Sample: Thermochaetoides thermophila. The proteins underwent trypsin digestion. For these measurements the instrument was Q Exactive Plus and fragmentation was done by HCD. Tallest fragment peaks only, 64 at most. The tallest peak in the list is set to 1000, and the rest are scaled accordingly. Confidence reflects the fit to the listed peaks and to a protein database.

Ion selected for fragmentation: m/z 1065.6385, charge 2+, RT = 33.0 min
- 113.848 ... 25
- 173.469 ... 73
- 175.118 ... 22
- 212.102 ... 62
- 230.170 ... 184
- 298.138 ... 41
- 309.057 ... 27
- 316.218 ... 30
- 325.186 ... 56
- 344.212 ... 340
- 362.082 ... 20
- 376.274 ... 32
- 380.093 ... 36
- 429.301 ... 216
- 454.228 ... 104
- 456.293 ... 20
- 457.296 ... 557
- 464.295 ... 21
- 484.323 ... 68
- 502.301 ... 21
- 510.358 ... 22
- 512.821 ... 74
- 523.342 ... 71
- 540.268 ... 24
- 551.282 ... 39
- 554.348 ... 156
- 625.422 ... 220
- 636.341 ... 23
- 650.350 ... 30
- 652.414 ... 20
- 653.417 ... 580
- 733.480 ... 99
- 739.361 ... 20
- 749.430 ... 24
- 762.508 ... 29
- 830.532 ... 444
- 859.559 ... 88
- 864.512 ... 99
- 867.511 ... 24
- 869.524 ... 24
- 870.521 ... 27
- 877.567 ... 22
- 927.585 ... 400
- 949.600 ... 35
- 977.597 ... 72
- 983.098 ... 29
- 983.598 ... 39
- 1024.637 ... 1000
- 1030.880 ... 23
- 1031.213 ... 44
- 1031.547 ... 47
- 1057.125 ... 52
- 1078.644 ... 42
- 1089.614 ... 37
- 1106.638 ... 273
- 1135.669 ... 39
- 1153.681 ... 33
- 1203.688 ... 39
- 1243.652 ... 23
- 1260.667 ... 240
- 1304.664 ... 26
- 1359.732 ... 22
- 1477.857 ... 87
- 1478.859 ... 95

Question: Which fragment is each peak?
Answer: 212.102 is int. PN; 230.170 is whole tag; 316.218 is a1+; 325.186 is int. PNL; 344.212 is b1+; 429.301 is a2+; 454.228 is int. PNLE; 457.296 is b2+; 502.301 is int. PPPPL; 512.821 is y7++; 523.342 is y2+; 551.282 is int. PNLEP; 554.348 is b3+; 625.422 is a4+; 650.350 is int. PVPNLE; 653.417 is b4+; 733.480 is y4+; 762.508 is int. PPPLK[+229.1629]; 830.532 is y5+; 859.559 is int. PPPPLK[+229.1629]; 864.512 is b6+; 927.585 is y6+; 949.600 is a7+; 977.597 is b7+; 983.098 is b14++; 983.598 is b14++ 13C; 1024.637 is y7+; 1057.125 is precursor-NH3++; 1078.644 is a8+; 1089.614 is b8-NH3+; 1106.638 is b8+; 1135.669 is y8-H2O+; 1153.681 is y8+; 1203.688 is b9+; 1477.857 is y11+; 1478.859 is y11+ 13C

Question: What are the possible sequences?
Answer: [+229.1629]-NLPVPNLEPPPPLK[+229.1629]F
Match probability: 99%

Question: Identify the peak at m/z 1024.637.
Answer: At m/z 1024.637 the ion is y7+, which denotes the last 7 residues (PPPPLKF), charge 1+.

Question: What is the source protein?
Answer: NADH dehydrogenase [ubiquinone] 1 beta subcomplex subunit 9 (CTHT_0048190, G0SAY0, Chaetomium thermophilum), residues 85 to 99.

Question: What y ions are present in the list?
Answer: y2, y4, y5, y6, y7, y8 and y11.

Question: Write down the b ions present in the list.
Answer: b1, b2, b3, b4, b6, b7, b8, b9 and b14.